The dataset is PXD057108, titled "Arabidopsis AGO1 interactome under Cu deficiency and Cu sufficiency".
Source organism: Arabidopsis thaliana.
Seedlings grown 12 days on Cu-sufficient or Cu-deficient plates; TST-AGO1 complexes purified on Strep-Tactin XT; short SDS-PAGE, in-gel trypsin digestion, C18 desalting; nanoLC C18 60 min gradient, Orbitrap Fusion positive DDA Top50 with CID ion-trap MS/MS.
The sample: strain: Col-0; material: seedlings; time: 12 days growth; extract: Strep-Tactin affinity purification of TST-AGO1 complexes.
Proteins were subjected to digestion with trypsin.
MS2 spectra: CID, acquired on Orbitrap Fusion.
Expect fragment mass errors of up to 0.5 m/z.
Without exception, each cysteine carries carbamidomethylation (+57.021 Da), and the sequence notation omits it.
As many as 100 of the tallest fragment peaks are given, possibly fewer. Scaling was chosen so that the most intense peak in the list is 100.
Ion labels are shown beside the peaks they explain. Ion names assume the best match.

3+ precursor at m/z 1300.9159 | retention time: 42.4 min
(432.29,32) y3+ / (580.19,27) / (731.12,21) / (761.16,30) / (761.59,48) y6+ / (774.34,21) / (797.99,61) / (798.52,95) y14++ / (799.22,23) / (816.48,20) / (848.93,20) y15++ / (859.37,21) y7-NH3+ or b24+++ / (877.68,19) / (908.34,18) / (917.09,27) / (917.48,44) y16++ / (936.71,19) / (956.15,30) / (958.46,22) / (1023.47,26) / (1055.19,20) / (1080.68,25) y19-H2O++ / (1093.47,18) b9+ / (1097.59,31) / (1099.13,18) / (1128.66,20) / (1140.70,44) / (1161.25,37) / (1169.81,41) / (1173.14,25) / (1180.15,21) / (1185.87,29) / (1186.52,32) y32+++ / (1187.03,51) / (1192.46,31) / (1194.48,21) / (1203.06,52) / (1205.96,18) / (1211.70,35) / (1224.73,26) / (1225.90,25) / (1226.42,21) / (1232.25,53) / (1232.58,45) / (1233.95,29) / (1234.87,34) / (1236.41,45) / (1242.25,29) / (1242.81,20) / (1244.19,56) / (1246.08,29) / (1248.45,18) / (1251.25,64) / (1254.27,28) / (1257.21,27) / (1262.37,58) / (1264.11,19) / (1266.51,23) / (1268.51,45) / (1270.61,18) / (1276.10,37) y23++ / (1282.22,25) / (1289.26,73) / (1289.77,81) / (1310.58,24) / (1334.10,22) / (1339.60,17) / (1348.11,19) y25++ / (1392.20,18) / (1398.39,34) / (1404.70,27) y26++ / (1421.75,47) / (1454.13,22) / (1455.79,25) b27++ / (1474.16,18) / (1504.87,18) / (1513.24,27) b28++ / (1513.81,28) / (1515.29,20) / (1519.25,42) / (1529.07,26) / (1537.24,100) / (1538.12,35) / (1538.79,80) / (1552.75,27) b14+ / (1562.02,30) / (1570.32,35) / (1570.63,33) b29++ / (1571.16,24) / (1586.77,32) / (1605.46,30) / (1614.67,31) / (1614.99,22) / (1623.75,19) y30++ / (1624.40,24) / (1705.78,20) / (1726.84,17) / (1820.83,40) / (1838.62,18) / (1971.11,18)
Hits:
1. NTEFYGDEHLGSTTNGNMVHTPATGN(+0.98)YDDSLETRR	favoured
2. NTEFYGDEHLGSTTN(+0.98)GNMVHTPATGNYDDSLETRR	outside chance
These differ only in where the modification sits.
Precursor neutral mass: 3899.726 Da